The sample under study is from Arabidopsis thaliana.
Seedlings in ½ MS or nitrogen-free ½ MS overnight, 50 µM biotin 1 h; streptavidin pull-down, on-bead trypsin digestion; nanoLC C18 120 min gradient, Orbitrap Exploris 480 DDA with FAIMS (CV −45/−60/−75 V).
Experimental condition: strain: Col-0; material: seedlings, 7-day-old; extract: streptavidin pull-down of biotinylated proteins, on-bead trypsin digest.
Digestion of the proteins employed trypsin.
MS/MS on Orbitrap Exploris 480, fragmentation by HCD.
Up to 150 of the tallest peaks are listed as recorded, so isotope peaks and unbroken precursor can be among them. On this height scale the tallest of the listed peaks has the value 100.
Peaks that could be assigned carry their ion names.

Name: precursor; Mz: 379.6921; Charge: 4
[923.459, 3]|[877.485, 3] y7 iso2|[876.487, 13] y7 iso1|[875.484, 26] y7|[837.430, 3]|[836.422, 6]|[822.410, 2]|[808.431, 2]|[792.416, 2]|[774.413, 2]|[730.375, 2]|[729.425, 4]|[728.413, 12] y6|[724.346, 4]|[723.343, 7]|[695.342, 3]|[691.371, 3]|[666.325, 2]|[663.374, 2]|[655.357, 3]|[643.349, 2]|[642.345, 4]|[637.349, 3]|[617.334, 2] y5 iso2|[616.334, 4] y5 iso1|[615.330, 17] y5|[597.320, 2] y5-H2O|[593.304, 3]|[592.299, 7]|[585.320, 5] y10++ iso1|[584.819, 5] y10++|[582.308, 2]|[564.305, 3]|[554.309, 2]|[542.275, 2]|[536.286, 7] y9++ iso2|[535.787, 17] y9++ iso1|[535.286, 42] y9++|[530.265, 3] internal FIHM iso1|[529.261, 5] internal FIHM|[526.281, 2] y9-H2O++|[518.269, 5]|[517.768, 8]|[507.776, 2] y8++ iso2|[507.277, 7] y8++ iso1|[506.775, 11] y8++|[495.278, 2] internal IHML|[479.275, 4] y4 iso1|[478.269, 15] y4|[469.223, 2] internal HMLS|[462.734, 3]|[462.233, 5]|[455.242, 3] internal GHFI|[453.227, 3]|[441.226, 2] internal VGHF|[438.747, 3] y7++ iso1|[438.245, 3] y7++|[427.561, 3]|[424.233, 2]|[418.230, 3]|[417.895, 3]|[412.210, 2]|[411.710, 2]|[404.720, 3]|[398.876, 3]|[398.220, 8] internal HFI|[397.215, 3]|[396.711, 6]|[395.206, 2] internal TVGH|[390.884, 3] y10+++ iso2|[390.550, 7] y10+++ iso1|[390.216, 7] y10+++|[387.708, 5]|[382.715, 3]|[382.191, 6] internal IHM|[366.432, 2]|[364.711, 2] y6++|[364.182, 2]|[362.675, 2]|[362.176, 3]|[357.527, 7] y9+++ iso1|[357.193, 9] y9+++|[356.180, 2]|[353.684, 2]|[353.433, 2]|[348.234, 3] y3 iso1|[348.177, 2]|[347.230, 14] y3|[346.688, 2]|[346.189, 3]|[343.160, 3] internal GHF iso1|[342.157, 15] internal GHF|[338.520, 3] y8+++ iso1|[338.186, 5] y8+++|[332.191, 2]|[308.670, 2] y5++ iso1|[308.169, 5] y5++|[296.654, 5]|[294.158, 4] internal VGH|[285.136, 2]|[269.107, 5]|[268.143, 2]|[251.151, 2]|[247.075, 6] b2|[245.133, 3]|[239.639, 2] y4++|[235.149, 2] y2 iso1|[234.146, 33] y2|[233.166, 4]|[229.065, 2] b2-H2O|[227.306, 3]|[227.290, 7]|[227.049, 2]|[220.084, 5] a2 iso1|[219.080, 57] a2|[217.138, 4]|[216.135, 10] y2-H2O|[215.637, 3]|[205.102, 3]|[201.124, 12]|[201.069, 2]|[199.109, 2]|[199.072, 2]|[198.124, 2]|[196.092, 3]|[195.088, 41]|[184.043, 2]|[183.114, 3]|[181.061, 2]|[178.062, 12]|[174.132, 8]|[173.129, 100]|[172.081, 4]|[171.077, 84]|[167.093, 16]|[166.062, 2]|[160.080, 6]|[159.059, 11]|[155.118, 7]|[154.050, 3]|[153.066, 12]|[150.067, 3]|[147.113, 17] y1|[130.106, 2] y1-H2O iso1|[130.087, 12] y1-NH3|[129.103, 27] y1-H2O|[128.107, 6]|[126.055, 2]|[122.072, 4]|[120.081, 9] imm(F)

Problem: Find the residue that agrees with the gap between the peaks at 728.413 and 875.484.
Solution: The interval measures 147.071 and matches phenylalanine (F), residue mass 147.068.

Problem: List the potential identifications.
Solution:
* DMTVGHFIHMLSK, very high